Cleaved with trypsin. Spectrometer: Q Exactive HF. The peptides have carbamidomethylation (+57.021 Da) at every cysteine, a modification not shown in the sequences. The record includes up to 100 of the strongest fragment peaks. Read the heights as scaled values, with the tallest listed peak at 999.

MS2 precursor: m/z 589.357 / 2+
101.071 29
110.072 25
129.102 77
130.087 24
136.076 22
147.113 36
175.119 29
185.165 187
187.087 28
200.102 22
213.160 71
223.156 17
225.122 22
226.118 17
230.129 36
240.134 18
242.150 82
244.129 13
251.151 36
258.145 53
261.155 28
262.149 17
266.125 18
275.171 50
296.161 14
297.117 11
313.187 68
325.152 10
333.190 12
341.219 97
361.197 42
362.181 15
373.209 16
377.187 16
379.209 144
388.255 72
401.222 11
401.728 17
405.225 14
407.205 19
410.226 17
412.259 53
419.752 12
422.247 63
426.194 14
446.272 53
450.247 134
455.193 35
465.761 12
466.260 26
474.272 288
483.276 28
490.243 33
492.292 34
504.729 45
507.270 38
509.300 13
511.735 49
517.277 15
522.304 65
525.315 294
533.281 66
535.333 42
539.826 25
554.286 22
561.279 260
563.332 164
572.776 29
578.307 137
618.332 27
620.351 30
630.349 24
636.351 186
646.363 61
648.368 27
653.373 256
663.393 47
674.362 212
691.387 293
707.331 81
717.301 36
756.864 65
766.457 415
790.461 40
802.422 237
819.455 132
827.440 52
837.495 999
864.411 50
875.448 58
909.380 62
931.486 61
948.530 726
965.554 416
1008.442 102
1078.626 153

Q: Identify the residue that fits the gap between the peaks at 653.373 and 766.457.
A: Gap: 113.084 | Match: leucine or isoleucine (L/I) | Residue mass: 113.084

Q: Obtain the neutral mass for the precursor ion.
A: 1176.699 Da. Working: subtract the proton mass 1.00728 from the m/z, then multiply by 2.

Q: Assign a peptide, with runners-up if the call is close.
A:
1. VLQAIQHIQK 99%

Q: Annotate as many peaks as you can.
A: {"imm. Q": 101.071, "imm. H": 110.072, "y1-H2O": 129.102, "y1-NH3": 130.087, "y1": 147.113, "a2": 185.165, "internal QA": 200.102, "b2": 213.160, "internal HI-CO": 223.156, "internal LQ": 242.150, "internal HI": 251.151, "y2-NH3": 258.145, "internal QH": 266.125, "y2": 275.171, "internal LQA": 313.187, "b3": 341.219, "internal IQH": 379.209, "y3": 388.255, "b4": 412.259, "internal AIQH": 450.247, "y8(2+)": 483.276, "internal IQHI": 492.292, "internal QHIQ": 507.270, "y4": 525.315, "y9(2+)": 539.826, "y5-NH3": 636.351, "y5": 653.373, "y6": 766.457, "b7": 790.461, "y7": 837.495, "y8-NH3": 948.530, "y8": 965.554}

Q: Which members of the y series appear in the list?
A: y1, y2, y3, y4, y5, y6, y7, y8 and y9.

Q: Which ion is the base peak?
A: The signal at m/z 837.495 corresponds to y7, namely the last 7 residues (AIQHIQK), charge 1+.

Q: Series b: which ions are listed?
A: b2, b3, b4 and b7.